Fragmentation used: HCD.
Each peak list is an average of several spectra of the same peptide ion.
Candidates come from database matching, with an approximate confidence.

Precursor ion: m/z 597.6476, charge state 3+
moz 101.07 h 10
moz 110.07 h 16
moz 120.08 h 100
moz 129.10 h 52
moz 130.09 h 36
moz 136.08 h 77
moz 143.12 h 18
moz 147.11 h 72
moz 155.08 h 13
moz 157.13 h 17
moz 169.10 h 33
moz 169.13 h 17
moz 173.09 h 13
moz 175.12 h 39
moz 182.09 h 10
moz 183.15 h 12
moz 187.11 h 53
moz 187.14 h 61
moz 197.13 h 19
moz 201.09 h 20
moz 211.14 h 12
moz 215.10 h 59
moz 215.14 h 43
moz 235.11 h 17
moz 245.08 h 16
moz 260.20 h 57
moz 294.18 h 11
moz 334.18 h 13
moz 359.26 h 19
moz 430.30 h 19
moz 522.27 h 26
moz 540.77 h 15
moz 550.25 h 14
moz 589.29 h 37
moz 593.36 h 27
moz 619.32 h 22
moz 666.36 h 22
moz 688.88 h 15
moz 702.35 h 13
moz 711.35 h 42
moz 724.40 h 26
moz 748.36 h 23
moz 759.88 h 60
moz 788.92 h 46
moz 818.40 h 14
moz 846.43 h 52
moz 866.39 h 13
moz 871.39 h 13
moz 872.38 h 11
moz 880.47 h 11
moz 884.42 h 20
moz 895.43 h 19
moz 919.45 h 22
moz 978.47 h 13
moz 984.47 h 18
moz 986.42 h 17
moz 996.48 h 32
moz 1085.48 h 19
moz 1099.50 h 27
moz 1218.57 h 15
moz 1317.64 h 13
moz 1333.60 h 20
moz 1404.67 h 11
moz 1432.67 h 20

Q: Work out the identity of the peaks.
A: immonium Y = 136.08, y(1)+ = 147.11, b(2)+ = 215.10, y(2)+ = 260.20, a(2)+ = 187.11, y(1)-H2O+ = 129.10, y(15)++ = 846.43, y(14)++ = 788.92, y(1)-NH3+ = 130.09, y(5)+ = 593.36, y(13)++ = 724.40, b(6)-H2O+ = 666.36, b(13)+ = 1432.67, b(10)+ = 1085.48, y(4)+ = 430.30, y(3)+ = 359.26, y(12)++ = 688.88, b(6)-NH3++ = 334.18, a(13)+ = 1404.67

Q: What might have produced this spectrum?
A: VDEALRDGDNIYAVIK (confidence 99%)

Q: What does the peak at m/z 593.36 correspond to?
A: Identity of m/z 593.36: y(5)+ - the last 5 residues (YAVIK), charge 1+.

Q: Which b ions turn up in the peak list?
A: b2, b10 and b13.